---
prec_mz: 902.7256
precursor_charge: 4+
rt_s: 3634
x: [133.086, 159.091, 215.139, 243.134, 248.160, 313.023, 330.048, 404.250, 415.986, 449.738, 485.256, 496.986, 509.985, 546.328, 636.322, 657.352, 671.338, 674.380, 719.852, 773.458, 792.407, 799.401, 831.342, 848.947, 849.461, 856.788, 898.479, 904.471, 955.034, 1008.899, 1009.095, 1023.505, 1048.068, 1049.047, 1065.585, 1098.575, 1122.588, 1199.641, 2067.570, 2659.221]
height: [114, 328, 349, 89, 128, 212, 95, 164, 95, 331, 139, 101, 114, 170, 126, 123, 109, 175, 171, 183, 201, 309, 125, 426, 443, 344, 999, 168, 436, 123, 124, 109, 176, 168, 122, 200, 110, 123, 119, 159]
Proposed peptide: ELPPSEFLQVAEATWLVLNVSSHSGAAVQAAGVTK with an M+1 precursor - probable
PTMs: none | Chemical formula: C162H256N42O51 | Monoisotopic mass: 3605.8730 Da | Explained intensity: 54% | Bond coverage: 12 of 34 | Organism: Homo sapiens | Residues the ladder does not order: E1-L2, P3-A13, N19-A27, G32-V33, T34-K35
Ion assignments:
  898.48 y19²⁺
  955.03 y20²⁺
  848.95 y18²⁺
  215.14 a2
  159.09 immonium W
  792.41 y17²⁺
  1098.58 y22²⁺
  773.46 y8
  1048.07 y21²⁺
  674.38 y7
  546.33 y6
  404.25 y4
  248.16 y2
  657.35 y7-NH3
  1122.59 b10-H2O
  671.34 int PPSEFL
  1023.51 b9-H2O
  243.13 b2

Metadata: Species sampled: Homo sapiens. For digestion, trypsin was used. Fragmentation by HCD.